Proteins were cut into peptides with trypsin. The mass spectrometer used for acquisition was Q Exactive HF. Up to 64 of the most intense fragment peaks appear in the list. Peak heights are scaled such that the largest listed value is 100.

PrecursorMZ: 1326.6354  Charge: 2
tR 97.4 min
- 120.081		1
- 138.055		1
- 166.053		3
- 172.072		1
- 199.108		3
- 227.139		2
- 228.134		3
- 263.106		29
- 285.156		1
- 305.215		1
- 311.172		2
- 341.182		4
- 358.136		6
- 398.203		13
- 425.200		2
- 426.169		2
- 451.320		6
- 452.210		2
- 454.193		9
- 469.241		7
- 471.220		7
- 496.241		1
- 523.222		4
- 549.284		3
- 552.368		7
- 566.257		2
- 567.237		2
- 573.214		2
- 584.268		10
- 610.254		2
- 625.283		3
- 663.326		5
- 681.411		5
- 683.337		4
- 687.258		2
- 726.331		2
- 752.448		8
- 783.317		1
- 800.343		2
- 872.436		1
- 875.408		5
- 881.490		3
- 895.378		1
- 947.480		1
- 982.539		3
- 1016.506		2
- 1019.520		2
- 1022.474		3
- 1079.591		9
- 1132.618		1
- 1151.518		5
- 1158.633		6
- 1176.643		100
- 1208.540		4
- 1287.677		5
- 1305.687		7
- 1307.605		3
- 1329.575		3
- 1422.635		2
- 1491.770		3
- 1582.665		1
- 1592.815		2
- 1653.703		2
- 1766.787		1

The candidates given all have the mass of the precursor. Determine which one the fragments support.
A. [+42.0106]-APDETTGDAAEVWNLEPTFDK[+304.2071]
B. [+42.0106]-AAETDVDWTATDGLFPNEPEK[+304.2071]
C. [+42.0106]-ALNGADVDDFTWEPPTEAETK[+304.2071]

[+42.0106]-ALNGADVDDFTWEPPTEAETK[+304.2071], candidate C. The b and y ion matches total 1 for A, 1 for B and 17 for C.

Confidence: 99%
Interpreted peaks:
mz,ion
451.320,y1
552.368,y2
681.411,y3
752.448,y4
881.490,y5
982.539,y6
1079.591,y7
1176.643,y8
1305.687,y9
1491.770,y10
1592.815,y11
227.139,b2
341.182,b3
398.203,b4
469.241,b5
584.268,b6
683.337,b7
1158.633,y8-H2O
1287.677,y9-H2O
452.210,b5-NH3
566.257,b6-H2O
567.237,b6-NH3
895.378,b9-H2O
1329.575,b12-H2O
1653.703,b15-NH3
172.072,internal NG
199.108,internal PT
228.134,internal LN
285.156,internal LNG
358.136,internal NGAD
425.200,internal EPPT
496.241,internal PPTEA
625.283,internal PPTEAE
120.081,immonium F
305.215,intact tag